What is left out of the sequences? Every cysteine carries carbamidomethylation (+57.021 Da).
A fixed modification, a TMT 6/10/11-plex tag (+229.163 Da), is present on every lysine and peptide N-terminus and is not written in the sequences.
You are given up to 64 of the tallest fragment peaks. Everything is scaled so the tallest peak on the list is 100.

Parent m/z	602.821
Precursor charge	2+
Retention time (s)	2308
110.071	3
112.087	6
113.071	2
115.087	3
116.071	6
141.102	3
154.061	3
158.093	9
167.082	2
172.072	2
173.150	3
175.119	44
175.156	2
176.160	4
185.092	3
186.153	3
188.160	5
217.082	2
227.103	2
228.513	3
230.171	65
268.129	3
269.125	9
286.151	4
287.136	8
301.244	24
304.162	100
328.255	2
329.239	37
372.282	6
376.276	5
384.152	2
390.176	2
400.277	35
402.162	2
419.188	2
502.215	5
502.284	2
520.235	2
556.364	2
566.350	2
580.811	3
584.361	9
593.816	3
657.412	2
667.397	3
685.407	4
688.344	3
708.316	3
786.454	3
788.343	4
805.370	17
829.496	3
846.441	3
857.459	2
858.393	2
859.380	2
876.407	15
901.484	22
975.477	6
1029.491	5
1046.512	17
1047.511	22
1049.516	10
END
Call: VAPSTTDER (near certain)
Mods: only the fixed ones
Cleavages seen: 8 of 8
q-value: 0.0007
From protein: Tryptophan synthase (TRP5, P00931)
Organism: Saccharomyces cerevisiae
Neutral mass: 1203.627 Da
Cleavage: one end was not made by the enzyme
Explained peaks: 112.087: imm R-NH3, 158.093: y1-NH3, 167.082: internal PS-H2O, 175.119: y1, 185.092: internal PS, 217.082: internal TD, 230.171: tag ion, 286.151: y2-H2O, 287.136: y2-NH3, 301.244: a1, 304.162: y2, 329.239: b1, 372.282: a2, 400.277: b2, 402.162: y3-NH3, 419.188: y3, 502.215: internal PSTTD, 520.235: y4, 556.364: a4, 566.350: b4-H2O, 584.361: b4, 593.816: parent-H2O 2+, 657.412: a5, 667.397: b5-H2O, 685.407: b5, 708.316: y6, 786.454: b6, 788.343: y7-NH3, 805.370: y7, 858.393: y8-H2O, 859.380: y8-NH3, 876.407: y8, 901.484: b7

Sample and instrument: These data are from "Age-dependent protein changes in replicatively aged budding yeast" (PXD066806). This sample is of Saccharomyces cerevisiae origin. Conditions of this sample: strain: BY4743 (diploid); material: isolated nuclei. The proteins were cleaved with trypsin. Mass spectrometer: Q Exactive.